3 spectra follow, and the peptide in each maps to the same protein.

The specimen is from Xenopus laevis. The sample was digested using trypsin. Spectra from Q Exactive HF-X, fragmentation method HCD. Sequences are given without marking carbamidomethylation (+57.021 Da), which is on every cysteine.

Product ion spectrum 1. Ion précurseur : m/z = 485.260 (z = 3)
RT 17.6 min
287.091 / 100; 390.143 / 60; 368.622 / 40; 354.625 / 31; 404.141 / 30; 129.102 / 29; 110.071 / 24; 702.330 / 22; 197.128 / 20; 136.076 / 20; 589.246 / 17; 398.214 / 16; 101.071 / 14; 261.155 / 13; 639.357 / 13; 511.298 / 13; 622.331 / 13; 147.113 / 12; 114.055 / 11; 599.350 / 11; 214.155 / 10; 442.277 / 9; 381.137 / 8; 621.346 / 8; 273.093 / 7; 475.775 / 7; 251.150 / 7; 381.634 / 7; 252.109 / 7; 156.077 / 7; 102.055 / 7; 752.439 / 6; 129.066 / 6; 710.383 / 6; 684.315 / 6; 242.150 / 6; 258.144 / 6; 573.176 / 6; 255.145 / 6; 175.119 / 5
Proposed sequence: TDKEDIIQLHNK
Confidence in the match: 0.99
Other contenders: -
Annotation: y1 (147.11), y2 (261.16), y3 (398.21), y4 (511.30), y5 (639.36), y6 (752.44), b5 (589.25), b6 (702.33), y1-H2O (129.10), y5-NH3 (622.33), b6-H2O (684.32), immonium Q (101.07), immonium E (102.06), immonium H (110.07)

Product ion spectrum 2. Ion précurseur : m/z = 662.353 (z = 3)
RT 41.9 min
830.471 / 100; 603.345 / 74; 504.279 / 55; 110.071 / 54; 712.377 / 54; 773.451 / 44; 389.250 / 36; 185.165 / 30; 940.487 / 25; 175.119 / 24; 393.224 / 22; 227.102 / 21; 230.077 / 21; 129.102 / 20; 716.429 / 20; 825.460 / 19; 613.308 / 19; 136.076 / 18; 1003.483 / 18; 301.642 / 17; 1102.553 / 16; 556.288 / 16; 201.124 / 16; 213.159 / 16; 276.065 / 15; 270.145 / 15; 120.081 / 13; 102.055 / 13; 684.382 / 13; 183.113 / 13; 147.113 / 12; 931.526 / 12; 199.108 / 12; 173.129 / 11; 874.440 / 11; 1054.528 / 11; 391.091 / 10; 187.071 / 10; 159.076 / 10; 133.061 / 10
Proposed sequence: AAIHYGVIDNTGGLVDITR
Confidence in the match: 0.99
Other contenders: -
Annotation: y1 (175.12), y3 (389.25), y4 (504.28), y5 (603.35), y6 (716.43), y7 (773.45), y8 (830.47), y9 (931.53), b4 (393.22), b5 (556.29), b6 (613.31), b7 (712.38), b8 (825.46), b9 (940.49), b10 (1054.53), a7 (684.38), int. TG (159.08), int. VI-CO (185.17), int. VI (213.16), int. DN (230.08), immonium H (110.07), immonium Y (136.08)

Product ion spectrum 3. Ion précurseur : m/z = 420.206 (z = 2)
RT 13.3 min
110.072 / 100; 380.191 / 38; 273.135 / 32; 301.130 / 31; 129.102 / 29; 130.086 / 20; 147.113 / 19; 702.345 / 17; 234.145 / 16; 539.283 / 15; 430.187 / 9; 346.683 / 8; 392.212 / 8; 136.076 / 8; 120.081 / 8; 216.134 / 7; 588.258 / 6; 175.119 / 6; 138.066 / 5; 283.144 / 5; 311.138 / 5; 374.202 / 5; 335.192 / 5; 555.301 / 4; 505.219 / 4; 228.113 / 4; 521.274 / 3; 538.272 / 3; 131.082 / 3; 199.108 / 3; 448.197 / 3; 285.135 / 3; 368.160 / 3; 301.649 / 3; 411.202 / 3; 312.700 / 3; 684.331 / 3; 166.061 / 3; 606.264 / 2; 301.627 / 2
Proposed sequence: HYFGTSK
Confidence in the match: 0.99
Other contenders: -
Annotation: y1 (147.11), y2 (234.15), y3 (335.19), y4 (392.21), y5 (539.28), y6 (702.35), b2 (301.13), b3 (448.20), b4 (505.22), b5 (606.26), y1-H2O (129.10), y1-NH3 (130.09), y2-H2O (216.13), y4-H2O (374.20), y5-H2O (521.27), y6-H2O (684.33), b3-H2O (430.19), b5-H2O (588.26), a2 (273.14), prec-H2O++ (411.20), int. YF-CO (283.14), int. YF (311.14), int. YFG (368.16), immonium H (110.07), immonium F (120.08), immonium Y (136.08)

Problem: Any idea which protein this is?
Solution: LCCL domain-containing protein (XELAEV_18022646mg, A0A974D3H8).

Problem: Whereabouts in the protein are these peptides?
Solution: TDKEDIIQLHNK (55-66), AAIHYGVIDNTGGLVDITR (333-351), HYFGTSK (466-472).

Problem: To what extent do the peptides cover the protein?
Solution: 8% of the protein: 38 of 496 residues.